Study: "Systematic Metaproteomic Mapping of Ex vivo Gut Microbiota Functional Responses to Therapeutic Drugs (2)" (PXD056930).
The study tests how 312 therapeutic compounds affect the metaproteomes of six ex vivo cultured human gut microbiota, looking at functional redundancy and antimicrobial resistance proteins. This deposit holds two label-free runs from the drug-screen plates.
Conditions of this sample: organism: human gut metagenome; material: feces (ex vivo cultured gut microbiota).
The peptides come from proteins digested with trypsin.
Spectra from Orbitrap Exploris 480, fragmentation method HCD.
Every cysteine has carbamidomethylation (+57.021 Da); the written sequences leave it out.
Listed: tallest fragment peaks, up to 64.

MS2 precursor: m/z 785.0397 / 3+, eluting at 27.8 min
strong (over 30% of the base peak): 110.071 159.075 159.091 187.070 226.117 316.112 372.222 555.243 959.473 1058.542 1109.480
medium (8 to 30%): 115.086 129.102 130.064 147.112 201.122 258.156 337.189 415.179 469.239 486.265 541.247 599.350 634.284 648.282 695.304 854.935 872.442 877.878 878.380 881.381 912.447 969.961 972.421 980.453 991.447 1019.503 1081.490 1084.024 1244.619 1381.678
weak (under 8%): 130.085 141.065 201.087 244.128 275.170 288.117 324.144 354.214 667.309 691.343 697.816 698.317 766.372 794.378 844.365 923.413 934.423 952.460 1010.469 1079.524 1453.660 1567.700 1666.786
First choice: DAEVDDKAQHWVSSGELNPQK
Conf.: 99%
Chemical formula: C100H153N29O37
Mass error: -0.4 ppm
Precursor neutral mass: 2352.097 Da
Order not fixed by the main ion series: D1-A2, K7-A8, S14-E16
Fragment matches:
m/z 110.071: Imm-H
m/z 129.102: y1-H2O
m/z 130.085: y1-NH3
m/z 147.112: y1
m/z 159.075: a2
m/z 159.091: Imm-W
m/z 187.070: b2
m/z 201.087: internal AE
m/z 226.117: internal PQ
m/z 244.128: internal DK
m/z 275.170: y2
m/z 288.117: a3
m/z 316.112: b3
m/z 324.144: internal HW
m/z 354.214: y3-H2O
m/z 372.222: y3
m/z 415.179: b4
m/z 469.239: y4-NH3
m/z 486.265: y4
m/z 555.243: b10++
m/z 599.350: y5
m/z 648.282: b11++
m/z 691.343: y12++
m/z 697.816: b12++
m/z 698.317: b12++ M+1
m/z 844.365: b8
m/z 854.935: y15++
m/z 872.442: y8
m/z 877.878: b16++
m/z 878.380: b16++ M+1
m/z 912.447: y16++
m/z 934.423: b17++
m/z 959.473: y9
m/z 969.961: y17++
m/z 972.421: b9
m/z 991.447: b18++
m/z 1019.503: y18++
m/z 1058.542: y10
m/z 1081.490: a10
m/z 1084.024: y19++
m/z 1109.480: b10
m/z 1244.619: y11
m/z 1381.678: y12